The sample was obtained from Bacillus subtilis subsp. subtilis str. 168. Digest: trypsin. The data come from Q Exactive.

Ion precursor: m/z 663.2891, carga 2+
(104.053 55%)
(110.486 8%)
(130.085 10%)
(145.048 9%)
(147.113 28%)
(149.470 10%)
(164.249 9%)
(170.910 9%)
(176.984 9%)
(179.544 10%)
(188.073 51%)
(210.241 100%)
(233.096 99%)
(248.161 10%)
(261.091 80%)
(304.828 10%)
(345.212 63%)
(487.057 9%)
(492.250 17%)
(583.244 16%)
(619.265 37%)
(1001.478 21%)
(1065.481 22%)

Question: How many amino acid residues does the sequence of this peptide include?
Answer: It has 11 residues.

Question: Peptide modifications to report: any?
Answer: Yes, it carries oxidation on M8.

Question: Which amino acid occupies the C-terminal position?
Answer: That is lysine (K).

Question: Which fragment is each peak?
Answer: M immonium at 104.05, y1-NH3 at 130.09, y1 at 147.11, a2 at 233.10, y2 at 248.16, b2 at 261.09, y3 at 345.21, y4 at 492.25, y9 at 1065.48

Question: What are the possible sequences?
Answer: METNEQTM[+15.9949]PTK, firm, 99%